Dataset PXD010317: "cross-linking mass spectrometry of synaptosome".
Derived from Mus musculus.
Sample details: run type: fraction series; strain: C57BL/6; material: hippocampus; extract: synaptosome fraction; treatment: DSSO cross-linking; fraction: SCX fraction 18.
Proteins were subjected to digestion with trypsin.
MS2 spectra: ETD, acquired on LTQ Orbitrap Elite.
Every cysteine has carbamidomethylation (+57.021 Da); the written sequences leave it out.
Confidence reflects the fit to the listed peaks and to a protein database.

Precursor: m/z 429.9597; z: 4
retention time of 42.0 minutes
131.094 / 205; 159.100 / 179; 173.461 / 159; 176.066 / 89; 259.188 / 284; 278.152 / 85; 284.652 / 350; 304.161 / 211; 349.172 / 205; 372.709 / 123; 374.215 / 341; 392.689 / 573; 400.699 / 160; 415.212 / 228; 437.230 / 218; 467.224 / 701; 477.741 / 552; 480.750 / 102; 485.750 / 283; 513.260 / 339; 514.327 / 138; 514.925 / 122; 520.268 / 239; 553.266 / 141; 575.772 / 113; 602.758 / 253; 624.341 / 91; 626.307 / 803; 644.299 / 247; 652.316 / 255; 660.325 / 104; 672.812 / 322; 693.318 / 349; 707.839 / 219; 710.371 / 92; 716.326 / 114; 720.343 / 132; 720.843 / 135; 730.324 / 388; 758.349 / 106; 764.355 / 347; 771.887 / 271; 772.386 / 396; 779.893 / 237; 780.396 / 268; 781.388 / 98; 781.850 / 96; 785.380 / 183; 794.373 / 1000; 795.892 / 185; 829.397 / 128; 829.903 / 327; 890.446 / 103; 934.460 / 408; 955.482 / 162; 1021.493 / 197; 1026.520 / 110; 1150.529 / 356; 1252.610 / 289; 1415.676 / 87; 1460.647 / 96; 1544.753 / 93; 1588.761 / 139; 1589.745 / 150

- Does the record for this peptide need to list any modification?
  Yes, the peptide carries oxidation on M2.

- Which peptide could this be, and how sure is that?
  IM[Oxidation]HDEVSETENIRK
Confidence: 0.99

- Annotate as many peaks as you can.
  [(794.373, "c_13 2+"), (652.316, "z_11 2+"), (602.758, "c_10 2+"), (415.212, "c_3"), (437.230, "z_7 2+"), (131.094, "z_1"), (514.327, "z_4"), (720.843, "z_12 2+"), (372.709, "z_6 2+"), (716.326, "c_12 2+"), (758.349, "c_6"), (480.750, "z_8 2+"), (278.152, "c_2")]

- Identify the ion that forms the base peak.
  That peak, m/z 794.373, is c_13 2+: the first 13 residues (IMHDEVSETENIR), charge 2+.

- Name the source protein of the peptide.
  Ras-specific guanine nucleotide-releasing factor 1 (Rasgrf1, P27671), residues 426 to 439.

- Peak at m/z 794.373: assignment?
  The signal at m/z 794.373 corresponds to c_13 2+, namely the first 13 residues (IMHDEVSETENIR), charge 2+.